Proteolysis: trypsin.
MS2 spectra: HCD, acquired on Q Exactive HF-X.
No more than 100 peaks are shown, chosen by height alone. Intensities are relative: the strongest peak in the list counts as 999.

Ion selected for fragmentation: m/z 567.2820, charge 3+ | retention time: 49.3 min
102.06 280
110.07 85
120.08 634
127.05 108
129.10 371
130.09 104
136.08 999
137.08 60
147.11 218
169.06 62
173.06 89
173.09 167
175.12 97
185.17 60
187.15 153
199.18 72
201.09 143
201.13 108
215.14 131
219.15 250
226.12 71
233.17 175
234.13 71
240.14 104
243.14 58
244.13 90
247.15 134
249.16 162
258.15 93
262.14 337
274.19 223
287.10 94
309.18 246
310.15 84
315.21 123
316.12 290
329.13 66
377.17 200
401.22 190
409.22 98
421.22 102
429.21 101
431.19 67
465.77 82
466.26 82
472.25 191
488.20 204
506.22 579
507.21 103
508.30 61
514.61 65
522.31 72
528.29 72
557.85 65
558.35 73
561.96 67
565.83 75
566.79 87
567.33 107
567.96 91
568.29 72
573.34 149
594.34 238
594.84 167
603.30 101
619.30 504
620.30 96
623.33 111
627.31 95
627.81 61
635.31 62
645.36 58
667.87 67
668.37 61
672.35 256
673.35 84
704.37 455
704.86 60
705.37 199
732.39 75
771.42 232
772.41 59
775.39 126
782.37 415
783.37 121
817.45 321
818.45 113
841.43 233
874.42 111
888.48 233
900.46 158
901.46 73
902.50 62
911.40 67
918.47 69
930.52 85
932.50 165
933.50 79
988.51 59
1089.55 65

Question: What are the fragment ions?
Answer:
- 147.11: y1 +K
- 262.14: y2 +D
- 377.17: y3 +D
- 506.22: y4 +E
- 619.30: y5 +I
- 310.15: y5²⁺
- 782.37: y6 +Y
- 911.40: y7 +E
- 627.31: y10²⁺ +KDV
- 918.47: b8
- 129.10: y1-H2O
- 130.09: y1-NH3
- 244.13: y2-H2O
- 488.20: y4-H2O
- 169.06: b2-H2O
- 429.21: b4-H2O
- 672.35: b6-H2O
- 771.42: b7-H2O
- 900.46: b8-H2O
- 102.06: a1
- 472.25: int(KDVE)
- 507.21: int(DVEY)
- 120.08: immonium F
- 136.08: immonium Y
- 137.08: immonium Y isotope
- 620.30: y5 isotope
- 627.81: y10²⁺ isotope
- 673.35: b6-H2O isotope
- 772.41: b7-H2O isotope
- 783.37: y6 isotope
- 901.46: b8-H2O isotope

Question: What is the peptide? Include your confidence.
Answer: EGFIKDVEYIEDDK (prob. 0.99)
Probable second peptide in the scan: C[Carbamidomethyl]PAQITEGLSHFVSR (3+), giving y1 175.12, b3 329.13, y5 645.36, y6 732.39, y8 902.50